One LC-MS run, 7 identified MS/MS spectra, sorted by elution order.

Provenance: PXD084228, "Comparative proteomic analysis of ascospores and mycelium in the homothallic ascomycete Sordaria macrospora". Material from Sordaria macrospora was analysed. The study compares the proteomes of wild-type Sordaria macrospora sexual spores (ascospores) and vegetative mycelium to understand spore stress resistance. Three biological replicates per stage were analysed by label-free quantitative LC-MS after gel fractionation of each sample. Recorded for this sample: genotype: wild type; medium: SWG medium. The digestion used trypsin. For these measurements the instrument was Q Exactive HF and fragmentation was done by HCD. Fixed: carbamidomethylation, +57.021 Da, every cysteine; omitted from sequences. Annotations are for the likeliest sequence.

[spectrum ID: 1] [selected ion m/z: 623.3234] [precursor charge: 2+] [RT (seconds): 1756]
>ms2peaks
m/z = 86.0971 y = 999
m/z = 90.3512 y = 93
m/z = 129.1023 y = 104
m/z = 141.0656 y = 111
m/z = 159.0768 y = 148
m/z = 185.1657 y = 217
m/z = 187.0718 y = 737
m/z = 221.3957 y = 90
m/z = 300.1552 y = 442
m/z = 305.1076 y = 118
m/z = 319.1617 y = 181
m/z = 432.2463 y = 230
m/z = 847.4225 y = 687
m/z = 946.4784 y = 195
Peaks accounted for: 319.1617 (y3 +GDK); 432.2463 (y4 +I); 847.4225 (y8); 946.4784 (y9 +V); 187.0718 (b2 +GE); 300.1552 (b3 +L); 129.1023 (y1-H2O); 159.0768 (a2); 86.0971 (L/I immonium)
Rank 1: GELVSNVDIGDK (90%)

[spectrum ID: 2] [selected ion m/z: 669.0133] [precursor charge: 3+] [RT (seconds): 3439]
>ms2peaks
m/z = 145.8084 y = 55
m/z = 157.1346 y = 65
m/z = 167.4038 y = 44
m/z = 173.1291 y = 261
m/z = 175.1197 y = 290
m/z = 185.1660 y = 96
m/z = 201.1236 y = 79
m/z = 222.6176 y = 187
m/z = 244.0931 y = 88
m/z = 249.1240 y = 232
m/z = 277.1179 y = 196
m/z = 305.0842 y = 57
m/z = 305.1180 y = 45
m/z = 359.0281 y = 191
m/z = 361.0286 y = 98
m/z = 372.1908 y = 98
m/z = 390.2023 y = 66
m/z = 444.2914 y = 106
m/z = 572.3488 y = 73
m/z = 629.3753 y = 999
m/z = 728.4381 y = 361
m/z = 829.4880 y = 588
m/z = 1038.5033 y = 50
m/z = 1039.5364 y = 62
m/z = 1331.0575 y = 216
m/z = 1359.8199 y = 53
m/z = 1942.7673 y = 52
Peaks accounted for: 175.1197 (y1 +R); 444.2914 (y4 +GIV); 572.3488 (y5 +Q); 629.3753 (y6 +G); 728.4381 (y7 +V); 829.4880 (y8 +T); 277.1179 (b2 +EF); 390.2023 (b3 +L); 372.1908 (b3-H2O); 249.1240 (a2); 173.1291 (internal TV-CO); 201.1236 (internal TV); 244.0931 (internal NE)
Rank 1: EFLVNEEDTVTVGQGIVR (90%)

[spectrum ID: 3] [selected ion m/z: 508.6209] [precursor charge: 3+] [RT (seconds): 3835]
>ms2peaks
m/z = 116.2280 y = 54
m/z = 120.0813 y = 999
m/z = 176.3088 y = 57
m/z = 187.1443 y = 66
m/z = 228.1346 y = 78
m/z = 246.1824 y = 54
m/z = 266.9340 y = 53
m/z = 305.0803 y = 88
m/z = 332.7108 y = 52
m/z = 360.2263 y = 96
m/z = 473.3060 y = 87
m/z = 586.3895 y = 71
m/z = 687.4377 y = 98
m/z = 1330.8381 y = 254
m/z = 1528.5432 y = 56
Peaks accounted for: 246.1824 (y2 +VK); 360.2263 (y3 +N); 473.3060 (y4 +L); 586.3895 (y5 +I); 687.4377 (y6 +T); 228.1346 (internal LN); 120.0813 (F immonium)
Rank 1: ADKDLFFTILNVK (90%)

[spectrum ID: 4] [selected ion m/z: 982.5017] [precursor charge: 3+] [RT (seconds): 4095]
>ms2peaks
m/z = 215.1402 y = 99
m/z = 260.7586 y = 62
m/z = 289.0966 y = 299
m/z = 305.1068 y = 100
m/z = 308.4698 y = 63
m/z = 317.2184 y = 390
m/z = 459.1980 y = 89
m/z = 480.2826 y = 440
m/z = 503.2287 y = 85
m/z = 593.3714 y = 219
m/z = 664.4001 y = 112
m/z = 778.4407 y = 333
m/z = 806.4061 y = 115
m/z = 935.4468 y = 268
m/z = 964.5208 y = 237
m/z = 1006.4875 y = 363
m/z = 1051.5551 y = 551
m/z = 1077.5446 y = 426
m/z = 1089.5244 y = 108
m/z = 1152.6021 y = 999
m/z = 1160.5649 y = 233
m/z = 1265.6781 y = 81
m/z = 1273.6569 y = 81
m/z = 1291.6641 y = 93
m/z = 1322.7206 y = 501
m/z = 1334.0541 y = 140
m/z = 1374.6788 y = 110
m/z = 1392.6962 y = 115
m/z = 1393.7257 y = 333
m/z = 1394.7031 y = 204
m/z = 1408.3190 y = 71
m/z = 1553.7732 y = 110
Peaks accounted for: 317.2184 (y3 +GLK); 480.2826 (y4 +Y); 593.3714 (y5 +L); 664.4001 (y6 +A); 778.4407 (y7 +N); 964.5208 (y8 +W); 1051.5551 (y9 +S); 1152.6021 (y10 +T); 1265.6781 (y11 +L); 1322.7206 (y12 +G); 1393.7257 (y13 +A); 1553.7732 (y14 +C); 806.4061 (b8); 935.4468 (b9 +E); 1006.4875 (b10 +A); 1077.5446 (b11 +A); 1291.6641 (b13 +TL); 1392.6962 (b14 +T); 1160.5649 (b12-H2O); 1273.6569 (b13-H2O); 1374.6788 (b14-H2O); 215.1402 (internal TL); 289.0966 (internal CAG); 459.1980 (internal SWNA)
Rank 1: APSNLSHVEAATLTCAGLTSWNALYGLK (99%)

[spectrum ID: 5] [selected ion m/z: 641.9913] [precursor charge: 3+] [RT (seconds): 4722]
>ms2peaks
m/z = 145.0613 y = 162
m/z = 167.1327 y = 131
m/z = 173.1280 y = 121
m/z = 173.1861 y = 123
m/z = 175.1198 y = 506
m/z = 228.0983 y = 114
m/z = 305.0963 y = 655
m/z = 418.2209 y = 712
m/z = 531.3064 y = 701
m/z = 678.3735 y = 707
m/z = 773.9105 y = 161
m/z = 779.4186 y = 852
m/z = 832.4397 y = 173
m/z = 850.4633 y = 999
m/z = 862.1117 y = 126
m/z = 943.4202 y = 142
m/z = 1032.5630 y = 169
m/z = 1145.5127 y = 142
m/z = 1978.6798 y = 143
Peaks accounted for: 175.1198 (y1 +R); 418.2209 (y3 +GW); 531.3064 (y4 +L); 678.3735 (y5 +F); 779.4186 (y6 +T); 850.4633 (y7 +A); 145.0613 (b2 +SG); 1032.5630 (y9-H2O); 943.4202 (b11-H2O)
Rank 1: SGGQGDTLTGSIATFLGWR (90%)

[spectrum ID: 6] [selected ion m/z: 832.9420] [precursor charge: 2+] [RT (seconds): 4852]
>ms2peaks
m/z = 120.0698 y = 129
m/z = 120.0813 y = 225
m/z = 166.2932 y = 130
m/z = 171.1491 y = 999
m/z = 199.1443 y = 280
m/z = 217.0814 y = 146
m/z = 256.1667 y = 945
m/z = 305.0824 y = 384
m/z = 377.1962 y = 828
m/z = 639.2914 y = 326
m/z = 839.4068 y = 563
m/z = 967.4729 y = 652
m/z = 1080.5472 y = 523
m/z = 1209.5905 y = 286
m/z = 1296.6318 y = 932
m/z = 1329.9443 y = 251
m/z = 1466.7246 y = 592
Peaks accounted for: 377.1962 (y3 +AMR); 639.2914 (y5 +FD); 839.4068 (y7 +SI); 967.4729 (y8 +Q); 1080.5472 (y9 +I); 1209.5905 (y10 +E); 1296.6318 (y11 +S); 1466.7246 (y13 +GL); 199.1443 (b2 +VV); 256.1667 (b3 +G); 171.1491 (a2); 217.0814 (internal SE); 120.0813 (F immonium)
Rank 1: VVGLSEIQSIFDAMR (99%)

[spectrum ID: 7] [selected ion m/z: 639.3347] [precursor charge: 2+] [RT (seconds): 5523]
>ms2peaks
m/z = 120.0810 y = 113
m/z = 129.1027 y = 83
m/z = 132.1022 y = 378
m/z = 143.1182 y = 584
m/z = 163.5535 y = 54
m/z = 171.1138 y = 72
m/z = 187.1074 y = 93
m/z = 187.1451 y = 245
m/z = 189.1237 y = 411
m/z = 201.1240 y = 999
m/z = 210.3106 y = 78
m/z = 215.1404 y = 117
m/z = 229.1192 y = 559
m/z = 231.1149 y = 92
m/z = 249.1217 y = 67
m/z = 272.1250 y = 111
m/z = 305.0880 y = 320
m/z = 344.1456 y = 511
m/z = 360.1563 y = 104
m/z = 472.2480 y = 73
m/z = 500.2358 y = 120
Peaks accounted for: 132.1022 (y1 +I); 189.1237 (y2 +G); 229.1192 (b2 +DI); 344.1456 (b3 +D); 500.2358 (b5 +VG); 171.1138 (y2-H2O); 201.1240 (a2); 187.1451 (internal TL-CO); 215.1404 (internal TL); 231.1149 (internal FT-H2O); 249.1217 (internal FT); 272.1250 (internal DVG); 120.0810 (F immonium)
Rank 1: DIDVGVEFTLGI (90%)